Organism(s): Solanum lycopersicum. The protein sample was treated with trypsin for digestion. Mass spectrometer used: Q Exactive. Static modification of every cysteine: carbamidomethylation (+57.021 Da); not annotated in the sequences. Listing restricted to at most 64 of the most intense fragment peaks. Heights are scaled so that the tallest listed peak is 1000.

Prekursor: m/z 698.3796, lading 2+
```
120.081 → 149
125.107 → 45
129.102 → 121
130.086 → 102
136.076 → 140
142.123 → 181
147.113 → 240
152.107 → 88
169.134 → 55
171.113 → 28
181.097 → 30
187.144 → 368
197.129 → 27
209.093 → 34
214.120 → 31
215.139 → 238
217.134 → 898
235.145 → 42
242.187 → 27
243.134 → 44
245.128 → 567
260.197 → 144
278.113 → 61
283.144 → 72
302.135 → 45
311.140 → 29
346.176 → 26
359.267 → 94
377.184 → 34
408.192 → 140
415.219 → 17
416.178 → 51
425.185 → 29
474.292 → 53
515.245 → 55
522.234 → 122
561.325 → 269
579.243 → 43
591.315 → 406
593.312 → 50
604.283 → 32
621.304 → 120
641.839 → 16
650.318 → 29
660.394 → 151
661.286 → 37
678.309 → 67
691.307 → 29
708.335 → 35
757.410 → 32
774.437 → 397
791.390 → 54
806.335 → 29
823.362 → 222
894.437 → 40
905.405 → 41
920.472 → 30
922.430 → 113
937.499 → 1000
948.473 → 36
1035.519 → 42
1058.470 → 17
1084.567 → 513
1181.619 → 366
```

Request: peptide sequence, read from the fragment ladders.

The precursor at m/z 698.3796, charge 2+, has a neutral mass of 1394.745 Da.

y fragments, read from the C-terminus, starting with one water and one proton (19.018):
y1 147.113: +128.095 = K
y2 260.197: +113.084 = L/I
y3 359.267: +99.070 = V
y4 474.292: +115.025 = D
y5 561.325: +87.033 = S
y6 660.394: +99.069 = V
y7 774.437: +114.043 = N
y8 937.499: +163.062 = Y
y9 1084.567: +147.068 = F
y10 1181.619: +97.052 = P
How far from the last y ion to MH+? 214.13 = a gap consistent with L/I + T

What the steps support is [214.13 Da]PFYNVSDVLK; they leave the rest open. L stands for leucine or isoleucine, which have the same mass.

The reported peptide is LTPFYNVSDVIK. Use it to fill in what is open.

214.13 = LT (calculated 214.132)
Calculated mass 1394.745 Da; observed 1394.745 Da.

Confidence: firm
Peak annotations: 937.50 (y8); 217.13 (internal-PF-CO); 245.13 (internal-PF); 1084.57 (y9); 591.32 (y10++); 774.44 (y7); 187.14 (a2); 1181.62 (y10); 561.33 (y5); 147.11 (y1); 215.14 (b2); 660.39 (y6); 120.08 (imm F); 260.20 (y2); 136.08 (imm Y); 408.19 (internal-PFY); 522.23 (internal-PFYN); 129.10 (y1-H2O); 621.30 (internal-PFYNV); 130.09 (y1-NH3); 359.27 (y3); 283.14 (internal-FY-CO); 278.11 (internal-YN); 474.29 (y4); 416.18 (internal-NVSD); 302.14 (internal-VSD); 708.34 (internal-PFYNVS); 377.18 (internal-YNV); 757.41 (y7-NH3); 214.12 (internal-NV); 920.47 (y8-NH3); 425.19 (internal-FYN); 311.14 (internal-FY); 242.19 (y2-H2O); 197.13 (b2-H2O); 346.18 (internal-TPF); 415.22 (internal-SDVI); 641.84 (y11++)